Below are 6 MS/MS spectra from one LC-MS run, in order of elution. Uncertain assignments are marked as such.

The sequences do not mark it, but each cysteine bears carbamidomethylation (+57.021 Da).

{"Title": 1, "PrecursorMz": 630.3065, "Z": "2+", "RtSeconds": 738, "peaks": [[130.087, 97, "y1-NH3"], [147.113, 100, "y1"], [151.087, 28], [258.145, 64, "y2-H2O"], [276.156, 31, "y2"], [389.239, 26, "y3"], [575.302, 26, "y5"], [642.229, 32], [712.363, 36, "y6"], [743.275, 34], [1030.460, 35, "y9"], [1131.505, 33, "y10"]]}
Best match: KTSCAHADLEK
Chance of being right: 99%

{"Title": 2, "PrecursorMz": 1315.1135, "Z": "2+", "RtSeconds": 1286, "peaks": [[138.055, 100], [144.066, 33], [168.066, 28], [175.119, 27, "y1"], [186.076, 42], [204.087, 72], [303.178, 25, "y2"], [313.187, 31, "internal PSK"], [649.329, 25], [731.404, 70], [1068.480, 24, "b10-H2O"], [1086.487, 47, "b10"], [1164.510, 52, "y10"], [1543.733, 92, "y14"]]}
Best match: TCSAPEPSKQPPGKPCPGSAYEQR
Chance of being right: 60%
Runners-up: other (40%)

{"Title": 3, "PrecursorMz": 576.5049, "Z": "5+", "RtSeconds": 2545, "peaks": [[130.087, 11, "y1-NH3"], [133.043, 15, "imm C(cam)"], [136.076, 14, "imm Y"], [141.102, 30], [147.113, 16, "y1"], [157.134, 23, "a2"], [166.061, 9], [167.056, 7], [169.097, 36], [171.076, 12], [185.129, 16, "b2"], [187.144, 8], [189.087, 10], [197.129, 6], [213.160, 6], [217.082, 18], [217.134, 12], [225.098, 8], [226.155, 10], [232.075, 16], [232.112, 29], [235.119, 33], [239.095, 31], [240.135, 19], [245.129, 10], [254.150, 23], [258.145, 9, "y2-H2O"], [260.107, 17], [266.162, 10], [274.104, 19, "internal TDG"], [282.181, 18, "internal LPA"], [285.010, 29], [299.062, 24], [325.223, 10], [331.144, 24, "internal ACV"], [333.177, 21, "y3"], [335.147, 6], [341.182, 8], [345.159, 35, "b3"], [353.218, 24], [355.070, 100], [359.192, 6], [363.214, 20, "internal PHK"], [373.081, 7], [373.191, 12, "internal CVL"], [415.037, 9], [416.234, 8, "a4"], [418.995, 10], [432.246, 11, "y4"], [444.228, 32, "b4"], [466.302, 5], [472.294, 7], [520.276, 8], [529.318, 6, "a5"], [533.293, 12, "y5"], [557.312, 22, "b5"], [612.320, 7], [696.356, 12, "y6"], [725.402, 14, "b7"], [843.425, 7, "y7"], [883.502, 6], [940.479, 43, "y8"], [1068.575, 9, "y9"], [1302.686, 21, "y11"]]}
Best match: IACVLPALTDGIQSHPHKPFYTVGEK
Chance of being right: 99%

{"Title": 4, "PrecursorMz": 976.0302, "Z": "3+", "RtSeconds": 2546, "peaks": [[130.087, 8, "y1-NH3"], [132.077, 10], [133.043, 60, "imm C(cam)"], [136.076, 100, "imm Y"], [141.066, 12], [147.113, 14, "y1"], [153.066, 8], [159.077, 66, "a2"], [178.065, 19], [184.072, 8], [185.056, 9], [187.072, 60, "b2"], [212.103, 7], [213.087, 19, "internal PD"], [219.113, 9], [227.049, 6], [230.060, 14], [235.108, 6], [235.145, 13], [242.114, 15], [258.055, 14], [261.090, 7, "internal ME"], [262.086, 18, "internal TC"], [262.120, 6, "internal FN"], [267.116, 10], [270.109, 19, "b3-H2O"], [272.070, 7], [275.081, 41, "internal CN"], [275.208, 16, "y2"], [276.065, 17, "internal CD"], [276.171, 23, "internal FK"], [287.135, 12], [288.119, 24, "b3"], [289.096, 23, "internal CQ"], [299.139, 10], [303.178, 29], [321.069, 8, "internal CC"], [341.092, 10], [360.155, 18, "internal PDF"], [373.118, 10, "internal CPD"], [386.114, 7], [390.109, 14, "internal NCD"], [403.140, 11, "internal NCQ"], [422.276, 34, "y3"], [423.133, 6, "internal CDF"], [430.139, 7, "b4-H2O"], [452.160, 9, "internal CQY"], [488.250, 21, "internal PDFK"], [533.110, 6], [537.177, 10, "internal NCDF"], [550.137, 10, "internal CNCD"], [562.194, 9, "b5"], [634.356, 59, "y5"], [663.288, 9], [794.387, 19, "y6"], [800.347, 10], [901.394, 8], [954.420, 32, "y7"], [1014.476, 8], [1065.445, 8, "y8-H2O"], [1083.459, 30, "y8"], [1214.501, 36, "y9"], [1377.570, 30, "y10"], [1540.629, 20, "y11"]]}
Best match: DATCNCDFNCQYYMECCPDFKK
Chance of being right: 99%

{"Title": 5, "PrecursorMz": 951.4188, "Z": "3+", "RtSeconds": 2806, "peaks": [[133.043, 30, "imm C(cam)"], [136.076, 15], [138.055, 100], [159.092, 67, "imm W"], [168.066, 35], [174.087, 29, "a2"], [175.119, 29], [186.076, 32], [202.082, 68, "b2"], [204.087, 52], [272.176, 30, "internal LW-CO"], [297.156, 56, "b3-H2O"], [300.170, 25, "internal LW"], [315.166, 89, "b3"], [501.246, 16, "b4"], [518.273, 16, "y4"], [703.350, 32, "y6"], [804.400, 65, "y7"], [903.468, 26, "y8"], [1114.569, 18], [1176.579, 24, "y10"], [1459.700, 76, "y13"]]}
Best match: NSLWICSNEECPGECLVTGQSHFK
Chance of being right: 90%

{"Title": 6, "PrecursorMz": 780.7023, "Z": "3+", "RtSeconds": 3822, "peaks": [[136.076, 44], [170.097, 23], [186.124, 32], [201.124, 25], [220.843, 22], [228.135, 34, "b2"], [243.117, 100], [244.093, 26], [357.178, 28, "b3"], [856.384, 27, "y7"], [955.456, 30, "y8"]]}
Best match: INEFSISSFCTVVDVM[Oxidation]NFSK
Chance of being right: 60%
Runners-up: other (40%)

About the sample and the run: Biological source: Equus caballus. The study profiles the equine synovial fluid proteome to find protein markers that separate septic from non-septic joint disease, and osteoarthritis from osteochondrosis. Synovial fluid from clinically diagnosed horses and from healthy abattoir joints was compared by label-free quantitative proteomics. The runs here cover the healthy, osteoarthritis and osteochondrosis groups. The sample: material: synovial fluid; health: healthy; collection: post mortem, abattoir; extract: ProteoMiner low-abundance protein enrichment, on-bead tryptic digest. The enzyme used for digestion was trypsin. Instrument used: Q Exactive.